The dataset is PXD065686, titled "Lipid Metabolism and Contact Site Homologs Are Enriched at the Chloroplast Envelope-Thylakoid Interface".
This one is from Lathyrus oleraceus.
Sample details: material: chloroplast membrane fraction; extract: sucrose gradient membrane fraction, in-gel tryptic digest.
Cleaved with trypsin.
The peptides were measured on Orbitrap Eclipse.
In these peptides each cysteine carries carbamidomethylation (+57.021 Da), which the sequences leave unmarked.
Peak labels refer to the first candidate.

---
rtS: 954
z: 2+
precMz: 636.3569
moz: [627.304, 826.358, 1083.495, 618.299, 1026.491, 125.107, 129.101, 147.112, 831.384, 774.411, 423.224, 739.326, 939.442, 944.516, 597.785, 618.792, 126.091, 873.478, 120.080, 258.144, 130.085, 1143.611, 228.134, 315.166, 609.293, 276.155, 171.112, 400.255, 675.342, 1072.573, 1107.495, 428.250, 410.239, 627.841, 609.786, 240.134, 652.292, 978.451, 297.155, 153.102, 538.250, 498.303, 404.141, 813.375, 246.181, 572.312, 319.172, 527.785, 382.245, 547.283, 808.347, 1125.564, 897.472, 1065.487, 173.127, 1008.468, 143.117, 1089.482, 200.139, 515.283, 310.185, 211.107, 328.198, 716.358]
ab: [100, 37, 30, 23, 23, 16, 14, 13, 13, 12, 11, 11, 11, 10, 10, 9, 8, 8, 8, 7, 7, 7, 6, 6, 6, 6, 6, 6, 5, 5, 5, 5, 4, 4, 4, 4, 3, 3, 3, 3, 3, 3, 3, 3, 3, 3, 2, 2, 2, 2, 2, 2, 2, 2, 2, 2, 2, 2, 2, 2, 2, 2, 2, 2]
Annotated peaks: b2 = 200.139, b3-H2O = 310.185, y3 = 319.172, b3 = 328.198, b5 = 498.303, y10-H2O²⁺ = 527.785, y5 = 547.283, y11²⁺ = 572.312, precursor-NH3²⁺ = 627.841, y6 = 675.342, y7 = 774.411, y8 = 873.478, y9 = 944.516, y10 = 1072.573, y11 = 1143.611
Best hit: KAQAVVQVESGR - probable
Mods: none | Monoisotopic mass: 1270.6993 Da | Precursor error: -0.1 ppm | Matched intensity: 13% | Protein: Nucleoid-associated protein (KIW84_040272, A0A9D4X9R7) | Taxon: Pisum sativum